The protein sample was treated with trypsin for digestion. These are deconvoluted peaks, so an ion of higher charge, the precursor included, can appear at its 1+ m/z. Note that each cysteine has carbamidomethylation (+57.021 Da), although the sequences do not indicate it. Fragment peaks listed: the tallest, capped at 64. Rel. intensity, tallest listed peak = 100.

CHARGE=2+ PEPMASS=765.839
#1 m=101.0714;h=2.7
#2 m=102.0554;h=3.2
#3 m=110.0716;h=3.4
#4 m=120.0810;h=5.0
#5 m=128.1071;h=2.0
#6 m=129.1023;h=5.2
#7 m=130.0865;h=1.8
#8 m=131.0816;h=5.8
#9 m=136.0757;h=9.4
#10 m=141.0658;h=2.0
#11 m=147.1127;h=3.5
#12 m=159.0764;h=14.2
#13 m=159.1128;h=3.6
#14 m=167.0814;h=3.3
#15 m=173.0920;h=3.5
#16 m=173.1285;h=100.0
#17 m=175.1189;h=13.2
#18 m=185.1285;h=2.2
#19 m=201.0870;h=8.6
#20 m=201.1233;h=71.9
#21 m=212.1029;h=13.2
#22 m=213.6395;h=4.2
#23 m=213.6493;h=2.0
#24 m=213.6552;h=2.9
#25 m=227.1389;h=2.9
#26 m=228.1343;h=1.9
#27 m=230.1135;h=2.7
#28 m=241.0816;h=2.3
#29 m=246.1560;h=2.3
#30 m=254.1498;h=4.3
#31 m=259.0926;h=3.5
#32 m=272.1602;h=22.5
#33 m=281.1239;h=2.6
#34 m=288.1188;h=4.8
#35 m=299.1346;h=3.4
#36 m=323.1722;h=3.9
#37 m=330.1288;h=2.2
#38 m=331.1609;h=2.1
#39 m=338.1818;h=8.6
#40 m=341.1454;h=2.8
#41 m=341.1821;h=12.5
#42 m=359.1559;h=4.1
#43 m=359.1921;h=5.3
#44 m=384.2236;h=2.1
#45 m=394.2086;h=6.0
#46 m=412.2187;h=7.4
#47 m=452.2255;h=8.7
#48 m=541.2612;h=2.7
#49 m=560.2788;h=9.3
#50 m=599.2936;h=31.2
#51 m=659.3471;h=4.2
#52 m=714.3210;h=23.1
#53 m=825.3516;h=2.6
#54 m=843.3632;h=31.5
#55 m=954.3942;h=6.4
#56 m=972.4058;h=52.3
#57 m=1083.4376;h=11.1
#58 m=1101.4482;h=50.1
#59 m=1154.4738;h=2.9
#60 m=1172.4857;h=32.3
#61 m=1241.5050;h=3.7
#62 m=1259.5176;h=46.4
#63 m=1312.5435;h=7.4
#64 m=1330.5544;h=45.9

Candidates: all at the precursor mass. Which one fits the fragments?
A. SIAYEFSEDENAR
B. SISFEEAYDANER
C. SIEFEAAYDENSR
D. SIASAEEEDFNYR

Choose D, SIASAEEEDFNYR. Match counts for b and y ions: 6 for A, 3 for B, 3 for C and 14 for D.

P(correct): 99%
Interpreted peaks:
y1	175.1189
y2	338.1818
y3	452.2255
y4	599.2936
y5	714.3210
y6	843.3632
y7	972.4058
y8	1101.4482
y9	1172.4857
y10	1259.5176
y11	1330.5544
b2	201.1233
b3	272.1602
b4	359.1921
y6-H2O	825.3516
y7-H2O	954.3942
y8-H2O	1083.4376
y9-H2O	1154.4738
y10-H2O	1241.5050
y11-H2O	1312.5435
b3-H2O	254.1498
b4-H2O	341.1821
b5-H2O	412.2187
b6-H2O	541.2612
a2	173.1285
internal-AS-CO	131.0816
internal-AS-H2O	141.0658
internal-AS	159.0764
internal-AE-CO	173.0920
internal-IA	185.1285
internal-AE	201.0870
internal-ASA-H2O	212.1029
internal-ASA	230.1135
internal-EE-H2O	241.0816
internal-EE	259.0926
internal-SAE	288.1188
internal-AEE	330.1288
internal-ASAE	359.1559
immonium E	102.0554
immonium F	120.0810
immonium Y	136.0757